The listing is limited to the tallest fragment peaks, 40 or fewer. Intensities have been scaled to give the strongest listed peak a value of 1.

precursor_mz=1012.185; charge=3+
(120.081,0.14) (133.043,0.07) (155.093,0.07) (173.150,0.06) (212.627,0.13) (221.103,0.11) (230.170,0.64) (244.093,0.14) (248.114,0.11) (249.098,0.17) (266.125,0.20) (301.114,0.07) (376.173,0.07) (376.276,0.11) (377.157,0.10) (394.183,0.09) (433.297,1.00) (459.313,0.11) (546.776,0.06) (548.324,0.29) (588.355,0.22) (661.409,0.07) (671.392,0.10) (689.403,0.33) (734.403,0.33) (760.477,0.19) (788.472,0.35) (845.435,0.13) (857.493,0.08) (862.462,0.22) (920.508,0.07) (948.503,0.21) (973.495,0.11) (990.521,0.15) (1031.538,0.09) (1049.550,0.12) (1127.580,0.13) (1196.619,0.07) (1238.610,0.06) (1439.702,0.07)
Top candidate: K[+229.1629]TETVC[+57.0215]TFQDGALVQHQQWDGK[+229.1629]
Probability: 95%
Alternatives: none in contention
PTMs: a TMT 6/10/11-plex tag on K1, carbamidomethylation on C6 and a TMT 6/10/11-plex tag on K22
Formula: C127[13C]8H210N34[15N]2O41S
Calculated mass: 3033.5384 Da
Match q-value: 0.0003
Protein match: Fatty acid-binding protein 5 (Fabp5, Q05816)
Position in protein: 82-103
Identified fragments: y2 (433.297), cleaved tag (230.170), b5 (788.472), b4 (689.403), y4 (734.403), y3 (548.324), y5 (862.462), b3 (588.355), b6 (948.503), int. QH (266.125), a5 (760.477), y6 (990.521), int. QD (244.093), imm F (120.081), y5-NH3 (845.435), y7 (1127.580), b7 (1049.550), y1 (376.276), y6-NH3 (973.495), b2 (459.313), b4-H2O (671.392), int. QHQ (394.183), b7-H2O (1031.538), b10 (1439.702), b8 (1196.619), a4 (661.409), int. QDG (301.114), imm C(cam) (133.043), a6 (920.508), y8-NH3 (1238.610)

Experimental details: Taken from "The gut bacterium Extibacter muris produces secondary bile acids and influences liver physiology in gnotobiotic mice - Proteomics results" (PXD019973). This sample is of Mus musculus origin. Sample details: material: liver. The enzyme used for digestion was trypsin. The mass spectrometer was Q Exactive HF.